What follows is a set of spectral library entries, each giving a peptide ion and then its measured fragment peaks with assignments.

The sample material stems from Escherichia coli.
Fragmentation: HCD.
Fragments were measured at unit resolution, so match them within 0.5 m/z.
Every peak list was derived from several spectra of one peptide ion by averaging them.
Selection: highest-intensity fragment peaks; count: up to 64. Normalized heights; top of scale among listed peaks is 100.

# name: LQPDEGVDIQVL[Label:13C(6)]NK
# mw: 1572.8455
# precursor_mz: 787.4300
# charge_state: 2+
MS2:
213.12 21
214.15 11
225.13 26 b2-NH3
250.19 6
267.23 20
342.12 24
371.18 2
380.34 17 y3
479.32 19 y4
514.24 4
596.30 4
607.45 21 y5
668.40 7
680.37 3
708.37 6
721.62 11
723.39 6
726.32 14
741.42 5
835.51 33 y7
895.60 11
953.50 18
954.43 6
991.64 33 y9
992.57 8 y9 13C
1066.59 10
1102.66 6 y10-H2O
1120.61 27 y10
1121.59 9 y10 13C
1180.56 6
1181.57 8
1210.59 10
1235.65 23 y11
1236.66 12 y11 13C
1245.67 4
1246.61 4
1314.67 5 y12-H2O
1332.74 100 y12
1333.73 46 y12 13C
//
Confidence: very high

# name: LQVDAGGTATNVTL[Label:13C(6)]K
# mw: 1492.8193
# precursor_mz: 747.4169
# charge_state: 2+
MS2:
214.15 7 a2
215.14 7
225.19 21 b2-NH3
242.20 100 b2
243.18 10
276.20 7
278.11 16
300.17 11
304.26 11
341.24 11 b3
354.29 8
367.32 19 y3
391.13 14
392.21 7
393.21 8
397.19 6
425.31 11
456.26 8 b4
466.47 6 y4
485.56 6
506.19 5
519.31 6
535.34 7
536.35 8
580.34 11 y5
610.38 6
681.63 17
700.40 7
701.39 8
702.44 7
738.65 6 p-H2O++
752.54 17 y7
787.42 6
828.50 14
829.49 19
830.51 7
853.56 8 y8
858.60 15
859.59 20
860.59 17
910.54 23 y9
911.61 6 y9 13C
940.59 10
957.54 17
958.53 35
959.49 10
967.58 56 y10
968.62 17 y10 13C
987.64 7
989.68 9
1038.63 40 y11
1039.65 11 y11 13C
1051.58 7
1056.56 5
1057.65 14
1135.69 6 y12-H2O
1153.70 64 y12
1154.69 23 y12 13C
1171.67 11
1172.58 6
1217.73 7
1219.72 8
1252.76 75 y13
1253.76 30 y13 13C
//
Confidence: very high

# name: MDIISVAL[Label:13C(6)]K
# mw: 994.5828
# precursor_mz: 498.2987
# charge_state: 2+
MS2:
201.12 24
213.12 19
219.12 25 a2
227.13 14
230.14 82
240.14 11
241.17 18
247.11 59 b2
258.05 18
266.23 16 y2
268.94 15
282.26 16
286.13 22
289.11 11
292.06 18
298.20 14
303.22 26
314.20 17
315.14 13
337.32 16 y3
338.31 10
340.26 11
342.17 12 b3-H2O
343.18 31
356.20 15
357.16 11
358.25 12
360.22 17 b3
371.28 27
374.19 80
385.24 16
411.23 10
436.37 12 y4
465.95 13
472.24 16
484.25 17
489.26 71 p-H2O++
516.46 10
523.41 66 y5
571.22 12
589.16 25
590.28 15
599.37 23
600.16 16
616.31 16
618.34 100
619.37 18
634.43 11
636.46 65 y6
637.49 18 y6 13C
655.04 25
711.31 12
712.30 10
729.40 24
730.39 12
747.28 71
748.26 18
749.53 60 y7
750.58 22 y7 13C
864.61 64 y8
865.45 22 y8 13C
897.22 11
1004.45 18
1005.40 12
//
Confidence: very high

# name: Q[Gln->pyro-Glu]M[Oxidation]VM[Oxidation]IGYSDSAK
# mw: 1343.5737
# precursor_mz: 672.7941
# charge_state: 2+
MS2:
204.15 16
226.15 24
259.15 25 b2
305.26 18 y3
315.17 36
329.24 15
330.15 21 a3
343.24 19
358.18 44 b3
369.27 18
383.22 18
396.27 16
412.32 15
413.19 30
458.41 16
462.24 21
471.21 16
482.29 15
490.27 16 y5-NH3
494.63 24
499.29 17
505.24 45 b4
506.58 20
507.30 29 y5
509.33 17
512.25 19
515.94 29
516.57 15
522.09 25
529.50 15
543.09 18
544.10 17
551.29 33
560.19 17
563.29 33
564.24 21
577.26 16
599.09 16
600.94 18
608.86 26
641.50 20
642.57 19
646.26 22
654.67 15
663.94 17 p-H2O++
670.26 23 y6
698.70 23
705.34 16
719.04 15
722.40 22
727.39 100 y7
728.28 42 y7 13C
729.71 17
792.69 17
818.57 47
821.67 19
840.45 58 y8
931.63 17
932.68 26
987.52 18 y9
1012.51 18 a9
1030.48 23
1101.73 27
1102.71 17
//
Confidence: very high

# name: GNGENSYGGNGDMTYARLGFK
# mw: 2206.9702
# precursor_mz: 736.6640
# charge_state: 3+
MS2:
129.08 15 y1-H2O
136.08 28 immonium Y
147.10 10 y1
157.02 15
171.98 16 b2
211.96 13
228.07 33
229.15 20
249.09 16
275.18 12
294.22 13 y2
296.15 11
313.05 11
341.04 15 b4-NH3
358.34 15 b4
374.16 12
502.22 14
503.14 20
544.08 10 y9++
615.51 16
630.10 17 y11++
649.51 11
673.35 10 y6-H2O
677.51 11
691.49 14 y6
700.27 18
705.22 12 b7-NH3
713.70 14
715.39 36 y13++
718.66 27
724.83 20
726.21 12
727.61 32
728.50 22
730.96 10 p-H2O+++
744.07 100 y14++
811.60 11
825.57 70 y15++
826.43 13
837.79 13
854.50 15 y7
859.65 10
869.03 40 y16++
870.07 13
908.30 12
917.51 35
926.03 50 y17++
955.62 16 y8
958.41 25
966.21 27
1019.17 23 y19++
1024.43 12
1041.43 11
1074.53 15
1075.74 12
1086.54 17 y9
1087.68 35
1173.54 33
1174.68 28
1225.86 11
1226.72 13
1229.46 12
1245.73 14
1258.64 18 y11
//
Confidence: very high

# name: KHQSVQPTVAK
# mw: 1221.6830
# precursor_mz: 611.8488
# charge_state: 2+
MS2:
129.03 31 y1-H2O
147.10 17 y1
154.97 7
200.08 7 y2-H2O
218.17 33 y2
221.04 9
231.17 45
249.01 10
251.33 10
266.14 39 b2
280.07 7
355.05 11
356.04 7
356.82 11
377.26 16 b3-NH3
380.90 12
394.19 16 b3
403.73 8
416.38 6
418.46 8
430.29 7
436.06 8
439.47 15
443.16 7
446.42 10
453.97 13 b8++
470.33 12
474.64 7
476.78 8
479.45 6 y9++
480.32 13
481.21 7 b4
494.84 6
497.37 11
498.22 14
509.61 7
515.36 24 y5
516.38 22
530.03 24
537.31 7
538.87 15 b10++ or y10-H2O++
547.82 100 y10++
548.74 11
554.91 9
568.99 7
579.44 7
580.30 20 b5
594.30 10
602.39 18
603.39 29
708.61 14
829.44 33 y8
830.35 7 y8 13C
877.55 12
906.47 9 b8
939.64 7 y9-H2O
940.60 24
957.54 61 y9
958.57 13 y9 13C
987.65 7 b9-H2O
988.42 8 b9-NH3
1005.65 24 b9
1076.72 11
1094.63 18 y10
//
Confidence: very high